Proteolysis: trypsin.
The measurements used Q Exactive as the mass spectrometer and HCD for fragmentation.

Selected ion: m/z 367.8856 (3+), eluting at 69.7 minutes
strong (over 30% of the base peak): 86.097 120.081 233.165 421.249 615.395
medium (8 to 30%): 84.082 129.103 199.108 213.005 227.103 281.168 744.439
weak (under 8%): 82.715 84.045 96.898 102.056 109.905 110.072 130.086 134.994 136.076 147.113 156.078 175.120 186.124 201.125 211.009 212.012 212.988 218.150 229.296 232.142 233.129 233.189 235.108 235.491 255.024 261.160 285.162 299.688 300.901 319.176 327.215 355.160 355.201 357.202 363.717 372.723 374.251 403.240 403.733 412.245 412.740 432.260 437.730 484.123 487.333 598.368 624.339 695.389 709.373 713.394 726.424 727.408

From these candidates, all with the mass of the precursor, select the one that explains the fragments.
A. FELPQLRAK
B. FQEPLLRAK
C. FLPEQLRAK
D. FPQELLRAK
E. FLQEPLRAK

Candidate C. Compare the matched b and y ions: 5 for A, 4 for B, 9 for C, 4 for D and 6 for E.

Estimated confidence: 0.99
Fragment assignments: immonium F = 120.081; y7²⁺ = 421.249; a2 = 233.165; immonium L/I = 86.097; y5 = 615.395; y6 = 744.439; int. PE-CO = 199.108; int. PE = 227.103; y7³⁺ = 281.168; immonium K-NH3 = 84.082; y1-H2O = 129.103; y1 = 147.113; y4 = 487.333; b2 = 261.160; y6-H2O²⁺ = 363.717; immonium E-H2O = 84.045; y6²⁺ = 372.723; y1-NH3 = 130.086; int. PEQ = 355.160; y6-H2O = 726.424; y7-H2O²⁺ = 412.245; y7-NH3²⁺ = 412.740; y6-NH3 = 727.408; int. PEQLRA = 695.389; y5-NH3 = 598.368; y2 = 218.150; y2-NH3 = 201.125; y3 = 374.251; y5-NH3²⁺ = 299.688; immonium E = 102.056